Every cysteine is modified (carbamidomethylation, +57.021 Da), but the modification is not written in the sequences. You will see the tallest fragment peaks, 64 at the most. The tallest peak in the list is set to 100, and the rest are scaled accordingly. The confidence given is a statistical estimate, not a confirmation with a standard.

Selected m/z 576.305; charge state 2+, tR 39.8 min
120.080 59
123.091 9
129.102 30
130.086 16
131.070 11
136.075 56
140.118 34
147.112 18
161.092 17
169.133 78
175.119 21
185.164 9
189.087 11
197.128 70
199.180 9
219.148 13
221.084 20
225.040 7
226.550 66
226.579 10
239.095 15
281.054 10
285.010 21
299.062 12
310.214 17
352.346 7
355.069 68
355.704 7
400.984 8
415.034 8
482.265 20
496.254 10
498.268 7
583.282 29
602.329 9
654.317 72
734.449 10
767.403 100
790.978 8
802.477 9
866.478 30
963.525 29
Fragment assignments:
175.119  y1
496.254  y4
583.282  y5
654.317  y6
767.403  y7
866.478  y8
963.525  y9
482.265  y9^2
189.087  b2
161.092  a2
310.214  internal PVI
120.080  Imm-F
What it could be:
#1 TSPVIASFSSR	very strong
Chemical formula: C50H82N14O17
Intensity explained: 39%
Neutral mass: 1150.595 Da

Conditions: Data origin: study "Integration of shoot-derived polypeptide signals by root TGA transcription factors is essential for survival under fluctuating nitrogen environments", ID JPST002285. Derived from Arabidopsis thaliana. The digestion used trypsin. Instrument: Orbitrap Exploris 480, HCD.